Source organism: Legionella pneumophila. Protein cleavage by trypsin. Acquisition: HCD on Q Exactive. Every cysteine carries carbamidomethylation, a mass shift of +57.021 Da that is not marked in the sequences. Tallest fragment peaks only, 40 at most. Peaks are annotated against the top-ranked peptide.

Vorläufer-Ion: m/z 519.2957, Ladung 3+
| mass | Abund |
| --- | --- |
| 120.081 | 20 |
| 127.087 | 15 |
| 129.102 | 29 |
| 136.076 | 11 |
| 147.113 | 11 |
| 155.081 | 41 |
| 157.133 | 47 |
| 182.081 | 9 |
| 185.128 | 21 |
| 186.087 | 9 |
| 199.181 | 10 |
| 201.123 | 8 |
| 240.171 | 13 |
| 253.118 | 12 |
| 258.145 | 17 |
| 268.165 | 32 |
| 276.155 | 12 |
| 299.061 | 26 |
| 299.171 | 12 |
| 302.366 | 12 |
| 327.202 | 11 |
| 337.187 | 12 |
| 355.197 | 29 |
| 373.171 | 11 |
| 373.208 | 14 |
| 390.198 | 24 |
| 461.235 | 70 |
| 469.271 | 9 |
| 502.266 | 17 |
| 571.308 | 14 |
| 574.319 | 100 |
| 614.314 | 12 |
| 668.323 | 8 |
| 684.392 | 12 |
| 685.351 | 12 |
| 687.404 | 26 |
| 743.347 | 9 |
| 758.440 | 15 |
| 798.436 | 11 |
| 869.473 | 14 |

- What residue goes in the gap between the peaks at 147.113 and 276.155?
  The difference is 129.042, which corresponds to glutamate (E), residue mass 129.043.

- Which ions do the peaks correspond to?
  129.102 = y1-H2O; 147.113 = y1; 157.133 = a2; 185.128 = b2; 186.087 = internal NA; 258.145 = y2-H2O; 276.155 = y2; 299.171 = internal INA; 373.171 = y3-NH3; 390.198 = y3; 461.235 = y4; 571.308 = b5; 574.319 = y5; 684.392 = b6; 687.404 = y6; 758.440 = y7; 798.436 = b7; 869.473 = b8

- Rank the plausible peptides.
  AIKEQ[Deamidated]INALIANEK
Estimated confidence: highly likely, 95%

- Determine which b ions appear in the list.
  b2, b5, b6, b7 and b8.

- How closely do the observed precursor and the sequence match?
  Theory gives m/z 519.2945; the error is then +2.3 ppm.